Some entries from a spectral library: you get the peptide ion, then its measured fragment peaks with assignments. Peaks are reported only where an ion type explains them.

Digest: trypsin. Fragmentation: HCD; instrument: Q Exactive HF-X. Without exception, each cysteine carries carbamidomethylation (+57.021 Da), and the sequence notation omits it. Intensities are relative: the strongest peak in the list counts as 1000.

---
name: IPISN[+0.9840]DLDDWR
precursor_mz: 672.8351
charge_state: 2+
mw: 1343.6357
peaks:
- mz: 175.1216
  intensity: 559
  annotation: "y1"
- mz: 183.1519
  intensity: 1000
  annotation: "a2"
- mz: 211.1471
  intensity: 835
  annotation: "b2"
- mz: 361.2035
  intensity: 927
  annotation: "y2"
- mz: 616.2926
  intensity: 541
  annotation: "y10^2+"
- mz: 704.3431
  intensity: 239
  annotation: "y5"
- mz: 819.3705
  intensity: 206
  annotation: "y6"
- mz: 934.3963
  intensity: 197
  annotation: "y7"
- mz: 1021.4363
  intensity: 870
  annotation: "y8"
- mz: 1134.5184
  intensity: 299
  annotation: "y9"
Assignment confidence: 99%

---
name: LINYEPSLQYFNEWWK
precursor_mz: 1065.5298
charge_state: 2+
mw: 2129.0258
peaks:
- mz: 120.0827
  intensity: 321
  annotation: "immonium F"
- mz: 129.1040
  intensity: 124
  annotation: "y1-H2O"
- mz: 130.0883
  intensity: 105
  annotation: "y1-NH3"
- mz: 136.0776
  intensity: 558
  annotation: "immonium Y"
- mz: 147.1156
  intensity: 218
  annotation: "y1"
- mz: 199.1832
  intensity: 335
  annotation: "a2"
- mz: 227.1782
  intensity: 292
  annotation: "b2"
- mz: 333.1957
  intensity: 147
  annotation: "y2"
- mz: 341.2233
  intensity: 698
  annotation: "b3"
- mz: 391.2000
  intensity: 94
  annotation: "INY internal"
- mz: 407.1605
  intensity: 394
  annotation: "NYE internal"
- mz: 476.2946
  intensity: 181
  annotation: "a4"
- mz: 504.2891
  intensity: 161
  annotation: "b4"
- mz: 519.2796
  intensity: 92
  annotation: "y3"
- mz: 520.2467
  intensity: 262
  annotation: "INYE internal"
- mz: 633.3323
  intensity: 131
  annotation: "b5"
- mz: 749.3749
  intensity: 194
  annotation: "y11^2+"
- mz: 762.3699
  intensity: 109
  annotation: "y5"
- mz: 909.4450
  intensity: 117
  annotation: "y6"
- mz: 1072.4988
  intensity: 189
  annotation: "y7"
- mz: 1200.5647
  intensity: 143
  annotation: "y8"
- mz: 1382.6855
  intensity: 108
  annotation: "y10-H2O"
- mz: 1497.7401
  intensity: 1000
  annotation: "y11"
- mz: 1626.7723
  intensity: 102
  annotation: "y12"
- mz: 1627.7822
  intensity: 112
  annotation: "y12 13C"
Assignment confidence: 99%

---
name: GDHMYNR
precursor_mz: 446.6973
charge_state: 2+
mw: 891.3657
peaks:
- mz: 104.0549
  intensity: 48
  annotation: "immonium M"
- mz: 110.0732
  intensity: 860
  annotation: "immonium H"
- mz: 112.0890
  intensity: 76
  annotation: "immonium R-NH3"
- mz: 136.0776
  intensity: 109
  annotation: "immonium Y"
- mz: 145.0634
  intensity: 56
  annotation: "a2"
- mz: 158.0956
  intensity: 48
  annotation: "y1-NH3"
- mz: 173.0585
  intensity: 43
  annotation: "b2"
- mz: 175.1212
  intensity: 290
  annotation: "y1"
- mz: 253.0987
  intensity: 51
  annotation: "DH internal"
- mz: 269.1101
  intensity: 94
  annotation: "HM internal"
- mz: 272.1398
  intensity: 72
  annotation: "y2-NH3"
- mz: 282.1227
  intensity: 102
  annotation: "a3"
- mz: 289.1651
  intensity: 125
  annotation: "y2"
- mz: 292.1078
  intensity: 380
  annotation: "b3-H2O"
- mz: 310.1190
  intensity: 589
  annotation: "b3"
- mz: 360.6709
  intensity: 976
  annotation: "y5^2+"
- mz: 418.1838
  intensity: 113
  annotation: "y6^2+"
- mz: 435.2067
  intensity: 48
  annotation: "y3-NH3"
- mz: 437.6901
  intensity: 344
  annotation: "precursor-H2O^2+"
- mz: 441.1636
  intensity: 65
  annotation: "b4"
- mz: 452.2315
  intensity: 683
  annotation: "y3"
- mz: 583.2743
  intensity: 1000
  annotation: "y4"
- mz: 604.2285
  intensity: 41
  annotation: "b5"
- mz: 720.3343
  intensity: 100
  annotation: "y5"
Assignment confidence: 99%

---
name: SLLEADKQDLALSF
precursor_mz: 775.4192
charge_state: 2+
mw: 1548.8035
peaks:
- mz: 101.0727
  intensity: 73
  annotation: "immonium Q"
- mz: 120.0827
  intensity: 411
  annotation: "immonium F"
- mz: 157.1358
  intensity: 85
  annotation: "LA-CO internal"
- mz: 166.0887
  intensity: 427
  annotation: "y1"
- mz: 173.1311
  intensity: 391
  annotation: "a2"
- mz: 185.1314
  intensity: 110
  annotation: "LA internal"
- mz: 201.1262
  intensity: 767
  annotation: "b2"
- mz: 215.1427
  intensity: 69
  annotation: "LE-CO internal"
- mz: 235.1115
  intensity: 94
  annotation: "y2-H2O"
- mz: 243.1375
  intensity: 130
  annotation: "LE internal"
- mz: 253.1219
  intensity: 1000
  annotation: "y2"
- mz: 314.2115
  intensity: 206
  annotation: "b3"
- mz: 348.1971
  intensity: 67
  annotation: "y3-H2O"
- mz: 366.2093
  intensity: 82
  annotation: "y3"
- mz: 443.2571
  intensity: 103
  annotation: "b4"
- mz: 500.7586
  intensity: 165
  annotation: "b9^2+"
- mz: 557.3008
  intensity: 121
  annotation: "b10^2+"
- mz: 592.8242
  intensity: 86
  annotation: "b11^2+"
- mz: 757.4128
  intensity: 77
  annotation: "b7"
- mz: 885.4745
  intensity: 65
  annotation: "b8"
- mz: 1000.5039
  intensity: 304
  annotation: "b9"
- mz: 1113.5969
  intensity: 172
  annotation: "b10"
- mz: 1184.6329
  intensity: 468
  annotation: "b11"
- mz: 1297.7128
  intensity: 104
  annotation: "b12"
Assignment confidence: 99%